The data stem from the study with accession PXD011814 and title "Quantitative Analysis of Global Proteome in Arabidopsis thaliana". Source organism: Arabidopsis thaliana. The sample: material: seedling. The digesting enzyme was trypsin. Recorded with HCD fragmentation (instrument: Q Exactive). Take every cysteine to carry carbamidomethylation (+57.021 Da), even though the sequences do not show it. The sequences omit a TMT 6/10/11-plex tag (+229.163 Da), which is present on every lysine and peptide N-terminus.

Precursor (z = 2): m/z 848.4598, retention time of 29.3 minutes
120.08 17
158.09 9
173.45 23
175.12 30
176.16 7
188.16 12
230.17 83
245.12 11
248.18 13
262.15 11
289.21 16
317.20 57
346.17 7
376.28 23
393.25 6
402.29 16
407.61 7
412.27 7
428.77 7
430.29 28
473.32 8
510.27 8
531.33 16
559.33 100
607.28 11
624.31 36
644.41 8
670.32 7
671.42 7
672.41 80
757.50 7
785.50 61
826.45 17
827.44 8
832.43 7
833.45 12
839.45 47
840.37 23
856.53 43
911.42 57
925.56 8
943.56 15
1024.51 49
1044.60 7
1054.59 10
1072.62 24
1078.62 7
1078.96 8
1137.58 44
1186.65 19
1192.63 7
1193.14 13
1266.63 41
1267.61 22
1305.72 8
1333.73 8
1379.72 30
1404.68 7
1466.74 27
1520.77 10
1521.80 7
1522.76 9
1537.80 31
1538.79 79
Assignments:
  120.08 imm(F)
  158.09 y1-NH3
  175.12 y1
  230.17 intact tag
  245.12 y2-NH3
  262.15 y2
  289.21 a1
  317.20 b1
  346.17 y3-NH3
  402.29 a2
  412.27 b2-H2O
  430.29 b2
  510.27 y4
  531.33 a3
  559.33 b3
  607.28 y5-NH3
  624.31 y5
  672.41 b4
  757.50 a5
  785.50 b5
  839.45 precursor-H2O²⁺
  840.37 y7
  856.53 b6
  911.42 y8
  925.56 b7-H2O
  943.56 b7
  1024.51 y9
  1054.59 b8-H2O
  1072.62 b8
  1137.58 y10
  1186.65 b9
  1266.63 y11
  1305.72 a10
  1333.73 b10
  1379.72 y12
  1521.80 b12
Top candidate: SLELIASENFTSR [confident, 99%]
Mods: only the fixed ones; Calculated mass: 1694.9042 Da; Intensity explained: 72%; Bond coverage: 12 of 12; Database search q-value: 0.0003; Order taken from the database: none